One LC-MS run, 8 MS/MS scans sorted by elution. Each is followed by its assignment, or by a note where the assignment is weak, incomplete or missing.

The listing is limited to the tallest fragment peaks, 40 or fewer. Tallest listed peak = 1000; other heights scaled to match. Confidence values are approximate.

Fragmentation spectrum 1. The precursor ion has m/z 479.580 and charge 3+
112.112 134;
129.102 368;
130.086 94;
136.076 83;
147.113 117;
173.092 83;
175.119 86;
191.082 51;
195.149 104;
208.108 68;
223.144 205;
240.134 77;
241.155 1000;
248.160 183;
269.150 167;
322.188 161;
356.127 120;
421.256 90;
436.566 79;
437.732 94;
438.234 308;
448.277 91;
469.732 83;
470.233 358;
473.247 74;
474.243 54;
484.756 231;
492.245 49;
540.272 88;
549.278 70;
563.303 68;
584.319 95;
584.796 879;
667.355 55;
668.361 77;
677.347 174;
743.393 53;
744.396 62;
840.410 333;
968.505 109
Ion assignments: 147.113 -> y_1+ +K, 248.160 -> y_2+ +T, 448.277 -> y_4+ +TV, 563.303 -> y_5+ +D, 677.347 -> y_6+ +N, 840.410 -> y_7+ +Y, 968.505 -> y_8+ +K, 484.756 -> y_8++, 549.278 -> y_9++ +E, 584.796 -> y_10++ +A, 269.150 -> b_2+ +[+26.0157]-EI, 129.102 -> y_1-H2O+, 130.086 -> y_1-NH3+, 540.272 -> y_9-H2O++, 241.155 -> a_2+, 492.245 -> AEKY internal, 136.076 -> Imm-Y
Best hit: [+26.0157]-EIAEKYNDTVTK - 0.85
Theoretical neutral mass: 1435.7195 Da
Intensity explained: 61%
Precursor neutral mass: 1435.718 Da

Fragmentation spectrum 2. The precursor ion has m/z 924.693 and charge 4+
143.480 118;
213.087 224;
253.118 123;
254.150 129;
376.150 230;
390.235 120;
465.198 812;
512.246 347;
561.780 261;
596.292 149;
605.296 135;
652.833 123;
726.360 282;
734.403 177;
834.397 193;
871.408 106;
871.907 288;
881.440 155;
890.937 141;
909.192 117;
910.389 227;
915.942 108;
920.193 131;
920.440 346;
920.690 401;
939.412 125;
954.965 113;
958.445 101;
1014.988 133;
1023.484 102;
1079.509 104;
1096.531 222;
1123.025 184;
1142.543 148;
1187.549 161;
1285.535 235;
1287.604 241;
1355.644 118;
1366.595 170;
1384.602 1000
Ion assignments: 390.235 -> y_4+, 734.403 -> y_8+, 881.440 -> y_9+ +M[+15.9949], 1096.531 -> y_11+ +SQ, 1355.644 -> y_14+ +STA, 958.445 -> y_18++, 1014.988 -> y_19++ +I, 1079.509 -> y_20++ +E, 1123.025 -> y_21++ +S, 1187.549 -> y_22++ +E, 1287.604 -> y_24++ +SI, 1023.484 -> b_10+, 512.246 -> b_10++, 561.780 -> b_11++ +V, 605.296 -> b_12++ +S, 726.360 -> b_14++ +IE, 834.397 -> b_16++ +SE, 890.937 -> b_17++ +I, 954.965 -> b_18++ +Q, 254.150 -> b_3-H2O+, 596.292 -> b_12-H2O++, 652.833 -> b_13-H2O++, 920.193 -> parent-H2O++++, 920.440 -> parent-NH3++++, 920.690 -> parent-NH3++++ iso1
Best hit: GTIANDKGEHVSIESEIQSC[+57.0215]K[+57.0215]STASQM[+15.9949]SSGITAAK - 0.40
Precursor neutral mass: 3694.743 Da

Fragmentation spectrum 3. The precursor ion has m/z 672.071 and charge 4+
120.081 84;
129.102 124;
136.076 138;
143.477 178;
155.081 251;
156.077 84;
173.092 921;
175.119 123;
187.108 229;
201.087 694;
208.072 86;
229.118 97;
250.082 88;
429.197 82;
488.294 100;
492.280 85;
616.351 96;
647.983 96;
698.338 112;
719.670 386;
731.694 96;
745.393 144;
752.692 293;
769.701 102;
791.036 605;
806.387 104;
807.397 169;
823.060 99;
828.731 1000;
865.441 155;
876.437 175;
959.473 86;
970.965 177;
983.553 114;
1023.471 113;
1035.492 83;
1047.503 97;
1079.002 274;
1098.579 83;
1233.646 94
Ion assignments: 175.119 -> y_1+ +R, 488.294 -> y_4+ +GQK, 616.351 -> y_5+ +Q, 745.393 -> y_6+ +E, 876.437 -> y_7+ +M, 1023.471 -> y_8+ +M[+15.9949], 806.387 -> y_13++, 970.965 -> y_16++ +SEL, 1035.492 -> y_17++ +E, 1079.002 -> y_18++ +S, 719.670 -> y_18+++, 752.692 -> y_19+++ +V, 791.036 -> y_20+++ +D, 828.731 -> y_21+++ +L, 201.087 -> b_2+ +AE, 429.197 -> b_4+ +LD, 959.473 -> y_8-CH4SO+, 173.092 -> a_2+, 187.108 -> VS internal, 229.118 -> LD internal
Best hit: AELDVSESELKDMTIM[+15.9949]MEQGQKR as its M+1 isotope - 0.90
Theoretical neutral mass: 2683.2503 Da
Intensity explained: 71%
Precursor neutral mass: 2684.255 Da (M+1 peak)

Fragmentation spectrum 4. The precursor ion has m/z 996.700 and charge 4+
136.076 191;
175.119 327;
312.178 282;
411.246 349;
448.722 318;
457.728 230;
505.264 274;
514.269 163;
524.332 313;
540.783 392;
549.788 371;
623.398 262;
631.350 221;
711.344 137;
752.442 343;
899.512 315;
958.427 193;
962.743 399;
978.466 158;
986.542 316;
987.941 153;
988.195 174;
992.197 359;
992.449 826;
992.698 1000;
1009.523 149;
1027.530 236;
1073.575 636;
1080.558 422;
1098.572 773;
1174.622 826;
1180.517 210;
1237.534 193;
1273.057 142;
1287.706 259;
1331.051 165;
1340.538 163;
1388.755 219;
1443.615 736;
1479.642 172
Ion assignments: 175.119 -> y_1+ +R, 312.178 -> y_2+ +H, 411.246 -> y_3+ +V, 524.332 -> y_4+ +I, 623.398 -> y_5+ +V, 752.442 -> y_6+ +E, 899.512 -> y_7+ +F, 986.542 -> y_8+ +S, 1073.575 -> y_9+ +S, 1174.622 -> y_10+ +T, 1287.706 -> y_11+ +L, 1388.755 -> y_12+ +T, 978.466 -> y_16++, 1237.534 -> y_20++, 1273.057 -> y_21++ +A, 1443.615 -> y_24++ +PED, 962.743 -> y_24+++, 457.728 -> b_7++, 1027.530 -> b_8+ +L, 514.269 -> b_8++, 1098.572 -> b_9+ +A, 549.788 -> b_9++, 448.722 -> b_7-H2O++, 1009.523 -> b_8-H2O+, 505.264 -> b_8-H2O++, 1080.558 -> b_9-H2O+, 540.783 -> b_9-H2O++, 711.344 -> b_12-H2O++, 1340.538 -> b_22-NH3++, 992.197 -> parent-H2O++++, 992.449 -> parent-NH3++++, 136.076 -> Imm-Y, 992.698 -> parent-NH3++++ iso1
Best hit: [+42.0106]-LHQNLHELAPEDADDC[+57.0215]QDC[+57.0215]YETLTSSFEVIVHR - 0.60
Precursor neutral mass: 3982.771 Da

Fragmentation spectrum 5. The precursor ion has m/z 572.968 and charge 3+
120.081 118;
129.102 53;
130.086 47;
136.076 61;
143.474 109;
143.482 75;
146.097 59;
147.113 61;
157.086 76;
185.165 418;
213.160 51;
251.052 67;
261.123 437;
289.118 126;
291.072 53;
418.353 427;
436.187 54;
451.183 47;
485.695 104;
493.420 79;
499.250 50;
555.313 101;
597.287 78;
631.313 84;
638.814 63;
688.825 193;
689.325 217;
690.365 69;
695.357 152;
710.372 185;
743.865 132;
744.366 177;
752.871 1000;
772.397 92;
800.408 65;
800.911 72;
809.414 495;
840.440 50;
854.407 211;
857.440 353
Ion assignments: nothing assigned
Best hit: unknown
Precursor neutral mass: 1715.882 Da

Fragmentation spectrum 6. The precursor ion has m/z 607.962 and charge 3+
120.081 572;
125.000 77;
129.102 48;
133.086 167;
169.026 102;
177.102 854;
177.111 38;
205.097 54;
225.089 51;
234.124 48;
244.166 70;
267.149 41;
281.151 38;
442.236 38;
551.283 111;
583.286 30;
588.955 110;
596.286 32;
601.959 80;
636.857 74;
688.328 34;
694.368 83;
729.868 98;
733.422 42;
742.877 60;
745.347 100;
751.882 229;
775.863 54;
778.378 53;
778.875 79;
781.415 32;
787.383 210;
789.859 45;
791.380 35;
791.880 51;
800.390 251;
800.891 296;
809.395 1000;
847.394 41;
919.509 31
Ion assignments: 244.166 -> y_2+ +PK, 733.422 -> y_6+, 694.368 -> y_11++, 751.882 -> y_12++ +D, 809.395 -> y_13++ +D, 588.955 -> y_14+++ +F, 205.097 -> b_2+ +GF, 789.859 -> b_13++, 129.102 -> y_1-H2O+, 742.877 -> y_12-H2O++, 800.390 -> y_13-H2O++, 177.102 -> a_2+, 601.959 -> parent-H2O+++, 120.081 -> Imm-F, 800.891 -> y_13-H2O++ iso1
Best hit: GFDDDFIKLLTQFPK and a calcium ion in place of two protons (+37.947 Da), position not fixed by the fragments - 0.40
Precursor neutral mass: 1820.864 Da

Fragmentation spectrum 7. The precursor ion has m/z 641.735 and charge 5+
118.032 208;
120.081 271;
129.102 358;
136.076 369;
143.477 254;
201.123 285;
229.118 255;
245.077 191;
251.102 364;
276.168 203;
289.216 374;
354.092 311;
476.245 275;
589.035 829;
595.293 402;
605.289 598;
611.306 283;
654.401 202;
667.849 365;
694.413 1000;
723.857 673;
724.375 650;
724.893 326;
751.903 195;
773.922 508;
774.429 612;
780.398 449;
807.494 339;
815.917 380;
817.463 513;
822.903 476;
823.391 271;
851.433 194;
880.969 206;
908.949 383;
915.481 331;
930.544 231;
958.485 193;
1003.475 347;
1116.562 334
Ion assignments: 595.293 -> y_5+, 723.857 -> y_13++, 780.398 -> y_14++ +L, 815.917 -> y_15++ +A, 851.433 -> y_16++ +A, 908.949 -> y_17++ +D, 958.485 -> y_18++ +V, 276.168 -> b_2+ +FK, 654.401 -> b_6+, 817.463 -> b_7+ +Y, 930.544 -> b_8+ +I, 129.102 -> y_1-H2O+, 120.081 -> Imm-F, 136.076 -> Imm-Y
Best hit: FKPAPLYILDEVDAALDLSHTANIGMM[+15.9949]IK as its M+2 isotope - 0.50; else FKPAPLYILDEVDAALDLSHTANIGM[+15.9949]MIK as its M+2 isotope - 0.35
Precursor neutral mass: 3203.639 Da (M+2 peak)

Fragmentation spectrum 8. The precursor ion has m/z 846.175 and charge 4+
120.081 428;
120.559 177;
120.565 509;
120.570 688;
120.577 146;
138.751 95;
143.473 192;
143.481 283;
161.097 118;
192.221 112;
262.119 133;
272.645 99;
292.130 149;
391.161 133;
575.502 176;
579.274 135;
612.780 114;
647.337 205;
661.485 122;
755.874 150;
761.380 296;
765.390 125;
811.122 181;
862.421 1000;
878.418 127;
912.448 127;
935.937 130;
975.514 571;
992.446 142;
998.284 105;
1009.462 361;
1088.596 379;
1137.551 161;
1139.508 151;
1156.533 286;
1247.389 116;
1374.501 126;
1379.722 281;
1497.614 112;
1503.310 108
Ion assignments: 647.337 -> y_7+, 761.380 -> y_8+ +N, 862.421 -> y_9+ +T, 975.514 -> y_10+ +I, 1088.596 -> y_11+ +L, 1379.722 -> y_13+ +YQ, 262.119 -> b_2+ +FN, 391.161 -> b_3+ +E, 1009.462 -> b_9+, 1156.533 -> b_10+ +F, 992.446 -> b_9-NH3+, 1139.508 -> b_10-NH3+, 292.130 -> YQ internal, 120.081 -> Imm-F
Best hit: FNEFSEALAFLGTTTQMLYQLITNGGDASLK as its M+1 isotope - 0.90
Theoretical neutral mass: 3379.6646 Da
Intensity explained: 50%
Precursor neutral mass: 3380.671 Da (M+1 peak)

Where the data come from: Derived from Caenorhabditis elegans. Sample conditions: treatment: BS3 cross-linking; dose: 0.5 mM BS3; extract: in-gel trypsin digest of cross-linked bands. enzyme=trypsin. The instrument used was Orbitrap Ascend.